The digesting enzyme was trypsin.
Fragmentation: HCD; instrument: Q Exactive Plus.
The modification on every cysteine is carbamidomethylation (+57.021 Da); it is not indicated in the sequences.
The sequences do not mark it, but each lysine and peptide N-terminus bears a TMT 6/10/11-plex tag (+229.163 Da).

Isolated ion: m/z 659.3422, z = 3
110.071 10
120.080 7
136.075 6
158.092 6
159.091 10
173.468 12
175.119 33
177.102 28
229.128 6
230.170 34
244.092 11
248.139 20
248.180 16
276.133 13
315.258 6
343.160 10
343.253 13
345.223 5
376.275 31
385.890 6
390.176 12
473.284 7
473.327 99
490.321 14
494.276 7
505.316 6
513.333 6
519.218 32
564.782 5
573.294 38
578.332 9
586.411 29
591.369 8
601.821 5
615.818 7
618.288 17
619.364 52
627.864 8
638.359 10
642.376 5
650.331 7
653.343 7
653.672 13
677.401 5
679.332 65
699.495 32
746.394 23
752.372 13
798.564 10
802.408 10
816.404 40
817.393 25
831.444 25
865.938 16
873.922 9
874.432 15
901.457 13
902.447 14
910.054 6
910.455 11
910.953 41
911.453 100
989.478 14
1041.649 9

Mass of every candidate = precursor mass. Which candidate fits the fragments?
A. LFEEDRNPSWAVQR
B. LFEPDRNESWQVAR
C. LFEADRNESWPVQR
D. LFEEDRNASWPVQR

Candidate B, LFEPDRNESWQVAR.

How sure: 99%
Labelled peaks:
m/z 175.119: y1
m/z 345.223: y3
m/z 473.284: y4
m/z 746.394: y6
m/z 989.478: y8
m/z 573.294: y9^2
m/z 679.332: y11^2
m/z 817.393: y13^2
m/z 343.253: b1
m/z 490.321: b2
m/z 619.364: b3
m/z 831.444: b5
m/z 494.276: b6^2
m/z 615.818: b8^2
m/z 752.372: b10^2
m/z 816.404: b11^2
m/z 865.938: b12^2
m/z 901.457: b13^2
m/z 158.092: y1-17
m/z 229.128: y2-17
m/z 564.782: y9-17^2
m/z 650.331: b9-18^2
m/z 315.258: a1
m/z 591.369: a3
m/z 653.343: prec-18^3
m/z 653.672: prec-17^3
m/z 244.092: int NE
m/z 120.080: immonium F
m/z 159.091: immonium W
m/z 230.170: intact tag